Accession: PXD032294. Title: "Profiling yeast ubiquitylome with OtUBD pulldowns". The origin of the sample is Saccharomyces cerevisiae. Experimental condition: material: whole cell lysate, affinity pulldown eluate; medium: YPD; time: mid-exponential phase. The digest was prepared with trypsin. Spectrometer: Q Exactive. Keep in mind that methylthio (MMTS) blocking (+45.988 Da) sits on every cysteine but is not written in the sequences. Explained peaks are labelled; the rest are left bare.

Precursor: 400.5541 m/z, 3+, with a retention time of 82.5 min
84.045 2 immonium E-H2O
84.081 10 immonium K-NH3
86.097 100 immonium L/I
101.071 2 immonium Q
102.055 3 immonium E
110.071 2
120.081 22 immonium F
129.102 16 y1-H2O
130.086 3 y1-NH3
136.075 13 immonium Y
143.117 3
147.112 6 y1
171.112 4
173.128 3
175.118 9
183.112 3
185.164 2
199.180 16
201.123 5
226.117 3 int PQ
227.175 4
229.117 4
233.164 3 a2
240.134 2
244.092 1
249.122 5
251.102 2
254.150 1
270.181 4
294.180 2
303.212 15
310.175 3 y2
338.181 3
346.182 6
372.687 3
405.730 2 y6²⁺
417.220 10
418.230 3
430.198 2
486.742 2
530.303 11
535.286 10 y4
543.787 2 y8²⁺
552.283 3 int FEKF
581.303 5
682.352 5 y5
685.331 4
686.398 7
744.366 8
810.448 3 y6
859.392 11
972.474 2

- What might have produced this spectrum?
  1) IFEKFPQYK	95%

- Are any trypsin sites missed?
  1 skipped, after K4.

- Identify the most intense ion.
  m/z 86.097 is immonium L/I: the immonium ion of leucine or isoleucine.

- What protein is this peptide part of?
  NADP-specific glutamate dehydrogenase 2 (GDH3, P39708), residues 23 to 31.

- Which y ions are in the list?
  y1, y2, y4, y5, y6 and y8.